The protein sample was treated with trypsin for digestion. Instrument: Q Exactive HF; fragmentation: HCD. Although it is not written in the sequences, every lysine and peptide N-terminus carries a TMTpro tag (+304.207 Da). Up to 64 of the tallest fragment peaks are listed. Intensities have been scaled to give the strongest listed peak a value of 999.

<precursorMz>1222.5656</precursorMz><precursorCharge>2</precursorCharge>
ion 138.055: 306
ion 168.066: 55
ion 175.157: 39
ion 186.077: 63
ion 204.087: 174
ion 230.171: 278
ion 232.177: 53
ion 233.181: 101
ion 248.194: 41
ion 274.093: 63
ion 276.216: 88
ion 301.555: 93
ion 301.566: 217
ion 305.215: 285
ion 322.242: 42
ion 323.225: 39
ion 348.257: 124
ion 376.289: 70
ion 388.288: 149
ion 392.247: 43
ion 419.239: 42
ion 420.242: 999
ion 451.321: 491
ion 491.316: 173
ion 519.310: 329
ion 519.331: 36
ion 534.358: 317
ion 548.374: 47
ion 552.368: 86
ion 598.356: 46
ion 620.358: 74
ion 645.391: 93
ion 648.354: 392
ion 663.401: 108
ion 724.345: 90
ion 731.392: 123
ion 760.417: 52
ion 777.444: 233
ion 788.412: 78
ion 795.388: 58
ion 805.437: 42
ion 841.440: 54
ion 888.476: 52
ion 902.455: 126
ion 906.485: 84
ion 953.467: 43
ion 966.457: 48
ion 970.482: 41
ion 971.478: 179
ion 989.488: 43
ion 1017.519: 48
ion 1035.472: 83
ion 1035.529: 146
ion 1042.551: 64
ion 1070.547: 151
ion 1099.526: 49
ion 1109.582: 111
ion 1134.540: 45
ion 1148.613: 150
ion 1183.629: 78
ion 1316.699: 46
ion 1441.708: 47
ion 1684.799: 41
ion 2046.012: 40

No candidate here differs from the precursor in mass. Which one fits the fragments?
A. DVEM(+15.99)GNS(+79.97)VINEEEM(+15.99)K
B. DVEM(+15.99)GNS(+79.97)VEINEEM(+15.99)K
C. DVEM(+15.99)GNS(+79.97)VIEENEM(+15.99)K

Answer C: DVEM(+15.99)GNS(+79.97)VIEENEM(+15.99)K.

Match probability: 0.99
Peak labels:
b1 420.242
y1 451.321
b3 648.354
b2 519.310
y2-CH4SO 534.358
tag ion 305.215
y4-CH4SO 777.444
a2 491.316
y7-CH4SO 1148.613
y6-CH4SO 1035.529
b6-CH4SO 902.455
b4-CH4SO 731.392
y3-CH4SO 663.401
y5-CH4SO 906.485
b7-H3PO4 1035.472
b5-CH4SO 788.412
a3 620.358
b4 795.388
y4 841.440
y6 1099.526
b6 966.457
y2 598.356
b8-H3PO4 1134.540
a1 392.247
y5 970.482